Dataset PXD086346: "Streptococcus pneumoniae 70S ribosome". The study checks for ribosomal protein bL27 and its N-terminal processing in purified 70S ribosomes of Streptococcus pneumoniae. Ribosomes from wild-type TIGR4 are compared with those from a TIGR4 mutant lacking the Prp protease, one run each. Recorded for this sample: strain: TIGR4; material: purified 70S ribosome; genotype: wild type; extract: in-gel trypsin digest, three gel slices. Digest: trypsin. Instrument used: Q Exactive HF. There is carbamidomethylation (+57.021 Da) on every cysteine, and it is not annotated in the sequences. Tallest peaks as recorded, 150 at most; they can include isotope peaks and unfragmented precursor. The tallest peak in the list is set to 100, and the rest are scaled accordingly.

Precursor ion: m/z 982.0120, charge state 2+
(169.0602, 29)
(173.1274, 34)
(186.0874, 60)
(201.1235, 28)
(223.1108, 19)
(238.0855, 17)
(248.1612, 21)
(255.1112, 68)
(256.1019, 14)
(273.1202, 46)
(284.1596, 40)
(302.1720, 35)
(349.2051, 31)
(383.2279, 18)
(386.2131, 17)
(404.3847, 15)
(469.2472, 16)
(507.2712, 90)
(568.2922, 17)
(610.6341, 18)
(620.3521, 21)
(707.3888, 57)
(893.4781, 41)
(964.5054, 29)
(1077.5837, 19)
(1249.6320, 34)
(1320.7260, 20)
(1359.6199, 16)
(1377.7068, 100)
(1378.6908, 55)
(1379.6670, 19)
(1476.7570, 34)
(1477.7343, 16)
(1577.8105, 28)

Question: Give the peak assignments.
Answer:
ion	m/z
y2 +TK	248.16
y3 +T	349.21
y5 +SA	507.27
y6 +I	620.35
y7 +S	707.39
y8 +W	893.48
y9 +A	964.51
y10 +L	1077.58
y12 +GD	1249.63
y14 +GA	1377.71
y15 +V	1476.76
y16 +T	1577.81
b2 +GQ	186.09
b3 +S	273.12
b2-NH3	169.06
b3-H2O	255.11
b5-H2O	469.25
internal SL-CO	173.13
internal SL	201.12
internal SLT-H2O	284.16
internal SLT	302.17

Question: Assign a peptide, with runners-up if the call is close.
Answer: GQSLTVGAGDLAWSISATTK
Estimated probability: 99%

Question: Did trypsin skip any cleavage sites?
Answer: The peptide contains none.

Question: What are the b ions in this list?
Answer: b2 and b3.

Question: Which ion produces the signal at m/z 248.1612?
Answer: At m/z 248.1612 the ion is y2, which denotes the last 2 residues (TK), charge 1+.